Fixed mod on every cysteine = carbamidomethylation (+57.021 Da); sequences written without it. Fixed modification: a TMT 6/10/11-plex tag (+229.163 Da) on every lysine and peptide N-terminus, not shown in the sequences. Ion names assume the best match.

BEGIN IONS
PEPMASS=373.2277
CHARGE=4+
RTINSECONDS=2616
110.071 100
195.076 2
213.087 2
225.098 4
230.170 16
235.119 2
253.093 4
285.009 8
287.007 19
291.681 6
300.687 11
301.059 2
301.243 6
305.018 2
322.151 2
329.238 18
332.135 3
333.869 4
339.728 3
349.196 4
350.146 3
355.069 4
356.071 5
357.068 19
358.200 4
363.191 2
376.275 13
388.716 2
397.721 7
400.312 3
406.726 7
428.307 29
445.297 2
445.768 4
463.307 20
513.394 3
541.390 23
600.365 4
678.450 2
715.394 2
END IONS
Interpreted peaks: 110.071 [immonium H], 428.307 [b2], 541.390 [b3], 463.307 [y2], 329.238 [b1], 230.170 [intact tag], 376.275 [y1], 300.687 [y3 2+], 406.726 [y5 2+], 397.721 [y5-H2O 2+], 291.681 [y3-H2O 2+], 301.243 [a1], 358.200 [y4 2+], 445.768 [b6 2+], 253.093 [int(DH)], 600.365 [y3], 349.196 [y4-H2O 2+], 225.098 [int(HS)], 350.146 [int(HPD)], 400.312 [a2], 339.728 [b4 2+], 513.394 [a3], 235.119 [int(HP)], 213.087 [int(PD)], 715.394 [y4], 445.297 [y2-H2O], 678.450 [b4]
Sequences that fit:
* VVLHPDHSK - 99%
PTMs: only the fixed ones
Molecular formula: C62[13C]8H114N16[15N]2O17
Precursor error: -0.1 ppm
Share of listed intensity explained: 80%
Bonds covered: 8 of 8
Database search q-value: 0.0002
From protein: Haptoglobin (HP, Q2TBU0)
Taxon: Bos taurus
Stretches of unproven order: none

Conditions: The sample was obtained from Bos taurus. Serum proteins (35 µg) reduced with DTT, alkylated with iodoacetamide, acetone-precipitated, trypsin-digested, TMT sixplex labelled with pooled internal standard; nanoLC on C18 50 cm column, 120 min gradient, Q Exactive DDA. Peptides were produced with trypsin as the protease. Acquisition instrument: Q Exactive.